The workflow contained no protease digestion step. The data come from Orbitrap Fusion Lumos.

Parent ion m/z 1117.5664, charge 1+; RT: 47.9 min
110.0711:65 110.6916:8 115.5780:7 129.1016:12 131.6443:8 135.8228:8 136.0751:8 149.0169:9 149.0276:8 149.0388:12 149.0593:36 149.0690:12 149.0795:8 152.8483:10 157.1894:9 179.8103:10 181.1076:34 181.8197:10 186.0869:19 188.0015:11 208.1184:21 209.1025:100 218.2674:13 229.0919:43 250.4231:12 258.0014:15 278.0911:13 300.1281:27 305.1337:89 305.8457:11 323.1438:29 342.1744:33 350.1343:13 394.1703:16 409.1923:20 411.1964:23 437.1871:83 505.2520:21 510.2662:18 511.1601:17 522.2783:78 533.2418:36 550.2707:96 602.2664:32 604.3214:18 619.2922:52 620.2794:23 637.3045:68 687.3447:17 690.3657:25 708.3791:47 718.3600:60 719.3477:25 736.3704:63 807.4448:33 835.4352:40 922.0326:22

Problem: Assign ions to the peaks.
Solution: b2 +HA (209.1025), b3 +N (323.1438), b4 +N (437.1871), b5 +L (550.2707), b6 +S (637.3045), b7 +V (736.3704), b8 +V (835.4352), b5-NH3 (533.2418), b6-H2O (619.2922), b6-NH3 (620.2794), b7-H2O (718.3600), b7-NH3 (719.3477), a2 (181.1076), a4 (409.1923), a5 (522.2783), a7 (708.3791), a8 (807.4448), AN internal (186.0869), NN internal (229.0919), ANN internal (300.1281), NNL internal (342.1744), immonium H (110.0711), immonium Y (136.0751)

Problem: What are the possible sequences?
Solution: HANNLSVVTY
Probability correct: 99%
Alternatives: n/a